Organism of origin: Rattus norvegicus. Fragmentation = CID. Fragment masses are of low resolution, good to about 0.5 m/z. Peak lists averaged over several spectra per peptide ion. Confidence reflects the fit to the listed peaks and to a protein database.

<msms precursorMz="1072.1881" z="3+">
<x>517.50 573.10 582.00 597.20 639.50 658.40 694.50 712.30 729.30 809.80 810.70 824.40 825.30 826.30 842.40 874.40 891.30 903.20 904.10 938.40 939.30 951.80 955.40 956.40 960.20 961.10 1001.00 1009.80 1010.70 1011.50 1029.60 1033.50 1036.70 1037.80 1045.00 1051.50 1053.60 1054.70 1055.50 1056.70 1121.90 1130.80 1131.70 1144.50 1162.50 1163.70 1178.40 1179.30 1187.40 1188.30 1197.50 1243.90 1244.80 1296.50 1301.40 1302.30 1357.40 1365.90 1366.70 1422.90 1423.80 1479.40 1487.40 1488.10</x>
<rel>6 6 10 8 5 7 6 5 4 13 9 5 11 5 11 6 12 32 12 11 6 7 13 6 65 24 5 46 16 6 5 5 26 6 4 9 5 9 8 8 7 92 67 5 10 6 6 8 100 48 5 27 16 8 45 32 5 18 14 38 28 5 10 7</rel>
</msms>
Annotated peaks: 517.50 -> y8^2, 582.00 -> y9^2, 597.20 -> b6-NH3, 639.50 -> y10^2, 658.40 -> y5, 712.30 -> b7-NH3, 729.30 -> b7, 809.80 -> y13^2, 824.40 -> b8-H2O, 825.30 -> b8-NH3, 826.30 -> b8-NH3+i, 842.40 -> b8, 874.40 -> y14^2, 903.20 -> y15^2, 938.40 -> b9-NH3, 939.30 -> b9-NH3+i, 955.40 -> b9, 956.40 -> b9+i, 960.20 -> y16^2, 1009.80 -> y17^2, 1033.50 -> y8, 1051.50 -> b10-NH3, 1130.80 -> y19^2, 1144.50 -> y9-H2O, 1162.50 -> y9, 1163.70 -> y9+i, 1187.40 -> y20^2, 1197.50 -> b11, 1243.90 -> y21^2, 1296.50 -> b12, 1301.40 -> y22^2, 1365.90 -> y23^2, 1422.90 -> y24^2, 1487.40 -> y25^2
Match: AGLENEDIIIEVNGENVQDEPYDRVVER (99%)
Theoretical neutral mass: 3213.5426 Da; Protein: Na(+)/H(+) exchange regulatory cofactor NHE-RF3 (Pdzk1, Q9JJ40); Taxon: Rattus norvegicus